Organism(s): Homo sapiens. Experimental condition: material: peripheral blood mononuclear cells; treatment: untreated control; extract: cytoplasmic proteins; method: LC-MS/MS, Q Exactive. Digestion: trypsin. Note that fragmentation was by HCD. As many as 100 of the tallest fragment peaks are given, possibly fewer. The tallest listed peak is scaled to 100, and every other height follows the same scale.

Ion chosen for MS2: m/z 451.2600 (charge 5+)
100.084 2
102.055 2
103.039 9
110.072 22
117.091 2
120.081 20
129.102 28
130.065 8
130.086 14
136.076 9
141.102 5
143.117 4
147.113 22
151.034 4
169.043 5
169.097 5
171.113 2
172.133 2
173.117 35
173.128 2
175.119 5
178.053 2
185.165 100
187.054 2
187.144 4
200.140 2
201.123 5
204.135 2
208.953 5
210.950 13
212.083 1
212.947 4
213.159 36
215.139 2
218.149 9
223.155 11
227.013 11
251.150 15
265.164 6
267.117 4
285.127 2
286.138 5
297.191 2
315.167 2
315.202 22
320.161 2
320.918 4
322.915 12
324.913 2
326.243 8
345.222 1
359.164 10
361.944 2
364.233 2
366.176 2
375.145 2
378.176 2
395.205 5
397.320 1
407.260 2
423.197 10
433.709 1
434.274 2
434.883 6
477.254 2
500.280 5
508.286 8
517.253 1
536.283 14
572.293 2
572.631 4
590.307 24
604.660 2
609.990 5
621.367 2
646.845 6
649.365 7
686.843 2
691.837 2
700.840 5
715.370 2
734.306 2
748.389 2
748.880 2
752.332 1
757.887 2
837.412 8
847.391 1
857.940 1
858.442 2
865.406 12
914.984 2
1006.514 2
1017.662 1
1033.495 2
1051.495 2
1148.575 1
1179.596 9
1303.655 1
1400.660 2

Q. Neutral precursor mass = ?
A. The value is 2251.264 Da, the product of (m/z − 1.00728) and 5.

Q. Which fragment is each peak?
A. 110.07 is immonium H, 129.10 is y1-H2O, 130.09 is y1-NH3, 141.10 is internal PA-CO, 143.12 is internal LG-CO, 147.11 is y1, 169.10 is internal PA, 171.11 is internal LG, 185.17 is a2, 200.14 is y2-H2O, 201.12 is y2-NH3, 213.16 is b2, 218.15 is y2, 223.16 is internal LH-CO, 251.15 is internal LH, 286.14 is internal LGD, 297.19 is y3-H2O, 315.17 is internal NSL, 315.20 is y3, 326.24 is b3, 364.23 is internal LHI, 366.18 is internal DLH, 395.21 is y7++, 423.20 is internal GDLH, 477.25 is y12+++, 572.29 is y15+++, 572.63 is y15+++ 13C, 590.31 is y10++, 609.99 is y16+++, 646.85 is y11++, 715.37 is y12++, 857.94 is y15++, 858.44 is y15++ 13C, 1179.60 is y10

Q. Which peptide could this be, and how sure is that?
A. LVLVLGDLHIPHRC[Carbamidomethyl]NSLPAK (confidence 99%)

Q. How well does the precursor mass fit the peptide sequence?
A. The expected m/z is 451.2597, making the error +0.6 ppm.

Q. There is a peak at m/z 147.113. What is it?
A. What appears at m/z 147.113 is y1, namely the last residue (K), charge 1+.